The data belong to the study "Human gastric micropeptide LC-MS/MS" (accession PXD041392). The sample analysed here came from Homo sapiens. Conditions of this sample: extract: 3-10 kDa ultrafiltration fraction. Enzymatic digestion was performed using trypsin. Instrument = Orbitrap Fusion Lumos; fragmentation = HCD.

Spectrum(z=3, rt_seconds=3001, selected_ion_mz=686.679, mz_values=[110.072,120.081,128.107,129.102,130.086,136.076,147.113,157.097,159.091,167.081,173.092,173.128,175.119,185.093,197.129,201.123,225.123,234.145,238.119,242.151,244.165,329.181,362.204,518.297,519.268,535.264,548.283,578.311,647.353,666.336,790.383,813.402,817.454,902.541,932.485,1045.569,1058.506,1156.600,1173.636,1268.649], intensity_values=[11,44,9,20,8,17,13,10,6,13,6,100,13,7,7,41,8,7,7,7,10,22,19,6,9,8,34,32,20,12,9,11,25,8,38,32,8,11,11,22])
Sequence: [Delta:H(2)C(2)]-ASAPNSHVPLSSAFFASWR
Match probability: 35%
Lower-ranked matches: none
What each peak is: immonium H at 110.072, immonium F at 120.081, a2 at 157.097, immonium W at 159.091, b2-H2O at 167.081, y1 at 175.119, b2 at 185.093, b3-H2O at 238.119, y4 at 519.268, int PNSHV at 535.264, y5 at 666.336, b8 at 790.383, y6 at 813.402, y9 at 1058.506, y11 at 1268.649